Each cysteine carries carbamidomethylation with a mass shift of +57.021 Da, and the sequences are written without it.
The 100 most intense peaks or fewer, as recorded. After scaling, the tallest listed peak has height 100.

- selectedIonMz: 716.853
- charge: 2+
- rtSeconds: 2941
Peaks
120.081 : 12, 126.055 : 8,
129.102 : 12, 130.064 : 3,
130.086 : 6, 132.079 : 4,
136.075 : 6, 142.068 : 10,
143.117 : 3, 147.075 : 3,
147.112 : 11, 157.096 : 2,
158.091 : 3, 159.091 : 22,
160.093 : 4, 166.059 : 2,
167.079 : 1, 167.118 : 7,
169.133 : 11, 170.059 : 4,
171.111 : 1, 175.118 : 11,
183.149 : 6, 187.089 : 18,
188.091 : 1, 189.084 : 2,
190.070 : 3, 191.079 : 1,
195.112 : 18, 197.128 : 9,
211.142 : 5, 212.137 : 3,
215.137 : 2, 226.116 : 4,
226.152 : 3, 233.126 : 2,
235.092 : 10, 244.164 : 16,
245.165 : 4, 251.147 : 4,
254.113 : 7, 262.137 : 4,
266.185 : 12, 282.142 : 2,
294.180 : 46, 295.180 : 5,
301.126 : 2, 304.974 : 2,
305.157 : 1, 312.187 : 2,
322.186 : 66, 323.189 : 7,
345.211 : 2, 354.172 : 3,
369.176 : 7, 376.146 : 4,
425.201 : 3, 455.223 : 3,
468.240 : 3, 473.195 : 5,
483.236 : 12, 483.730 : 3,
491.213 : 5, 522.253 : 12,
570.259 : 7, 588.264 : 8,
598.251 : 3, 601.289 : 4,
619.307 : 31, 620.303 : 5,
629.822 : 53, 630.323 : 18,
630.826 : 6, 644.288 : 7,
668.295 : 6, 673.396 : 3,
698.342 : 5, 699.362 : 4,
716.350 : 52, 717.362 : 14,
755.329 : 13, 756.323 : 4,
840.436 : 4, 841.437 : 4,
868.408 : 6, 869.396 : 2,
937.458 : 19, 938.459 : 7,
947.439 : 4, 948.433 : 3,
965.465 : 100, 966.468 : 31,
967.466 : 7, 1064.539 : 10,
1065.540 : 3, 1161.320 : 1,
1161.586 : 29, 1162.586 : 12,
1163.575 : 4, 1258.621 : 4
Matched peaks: 175.118: y1 | 322.186: y2 | 668.295: y6 | 755.329: y7 | 868.408: y8 | 965.465: y9 | 483.236: y9++ | 1064.539: y10 | 1161.586: y11 | 629.822: y12++ | 369.176: b4 | 468.240: b5 | 158.091: y1-NH3 | 305.157: y2-NH3 | 254.113: b3-H2O | 147.075: a2 | 167.118: int PP-CO | 169.133: int PV-CO | 183.149: int PL-CO | 195.112: int PP | 197.128: int PV | 211.142: int PL | 282.142: int SPP | 294.180: int PPV | 120.081: imm F | 295.180: int PPV isotope | 323.189: y2 isotope | 630.323: y12++ isotope | 630.826: y12++ 2nd isotope | 966.468: y9 isotope | 967.466: y9 2nd isotope | 1065.540: y10 isotope | 1162.586: y11 isotope
Best candidate: SSPPVPLSGSSDFR 0.99
Calculated monoisotopic mass: 1431.6994 Da; Explained intensity: 55%; Observed mass: 1431.691 Da; Stretches of unproven order: G9-D12

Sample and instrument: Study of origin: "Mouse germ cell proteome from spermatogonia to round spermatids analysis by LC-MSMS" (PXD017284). This one is from Mus musculus. Experimental condition: material: male germ cells; fraction: fraction 2. Peptides were generated by digestion with trypsin. Instrument: Q Exactive HF; fragmentation: HCD.